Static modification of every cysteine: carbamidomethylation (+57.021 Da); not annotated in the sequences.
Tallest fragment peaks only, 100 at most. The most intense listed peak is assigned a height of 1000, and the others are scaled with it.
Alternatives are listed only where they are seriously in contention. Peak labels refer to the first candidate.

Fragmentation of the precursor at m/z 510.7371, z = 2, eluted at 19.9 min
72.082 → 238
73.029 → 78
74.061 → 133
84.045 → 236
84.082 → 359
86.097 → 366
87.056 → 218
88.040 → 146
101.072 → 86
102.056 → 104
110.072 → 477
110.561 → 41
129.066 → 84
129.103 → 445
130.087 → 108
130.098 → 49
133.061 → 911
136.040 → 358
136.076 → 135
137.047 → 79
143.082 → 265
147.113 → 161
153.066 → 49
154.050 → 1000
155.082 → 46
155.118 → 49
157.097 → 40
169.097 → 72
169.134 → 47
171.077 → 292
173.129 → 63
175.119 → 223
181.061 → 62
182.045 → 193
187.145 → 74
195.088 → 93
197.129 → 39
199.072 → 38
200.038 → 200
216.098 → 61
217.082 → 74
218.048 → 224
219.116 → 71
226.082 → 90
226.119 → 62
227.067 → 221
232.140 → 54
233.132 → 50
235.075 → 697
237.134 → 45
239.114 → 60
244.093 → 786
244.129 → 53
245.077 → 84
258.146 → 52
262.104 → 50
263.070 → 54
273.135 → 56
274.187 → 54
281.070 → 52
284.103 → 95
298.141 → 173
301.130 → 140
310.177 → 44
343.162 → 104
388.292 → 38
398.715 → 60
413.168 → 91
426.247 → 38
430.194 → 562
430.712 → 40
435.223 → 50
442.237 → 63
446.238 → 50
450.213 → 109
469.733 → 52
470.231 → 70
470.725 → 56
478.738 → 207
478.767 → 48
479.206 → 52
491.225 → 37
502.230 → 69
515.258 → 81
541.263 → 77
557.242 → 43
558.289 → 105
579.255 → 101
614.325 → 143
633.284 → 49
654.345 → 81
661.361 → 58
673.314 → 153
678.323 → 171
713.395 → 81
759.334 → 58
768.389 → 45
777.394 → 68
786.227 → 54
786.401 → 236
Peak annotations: 133.061 y1, 262.104 y2, 430.194 y4, 558.289 y5, 673.314 y6, 786.401 y7, 235.075 b2, 244.093 y2-H2O, 245.077 y2-NH3, 413.168 y4-NH3, 541.263 y5-NH3, 768.389 y7-H2O, 171.077 b2-CH4SO, 478.738 parent-CH4SO++, 298.141 int. PAE, 84.045 imm(E-H2O), 84.082 imm(K-NH3), 86.097 imm(L/I), 87.056 imm(N), 88.040 imm(D), 102.056 imm(E)
Potential peptides: {"SM(+15.99)LDKPAEN": "confident, 99%"}
Mods: oxidation on M2; Molecular formula: C41H69N11O17S; Theoretical neutral mass: 1019.4594 Da; Matched intensity: 41%; Bonds covered: 6 of 8

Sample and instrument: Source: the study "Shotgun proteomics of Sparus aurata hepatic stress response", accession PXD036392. Species sampled: Sparus aurata. Conditions of this sample: material: liver; trial: net handling; time: 45 days. Digest: trypsin. What were the spectra measured on? Q Exactive.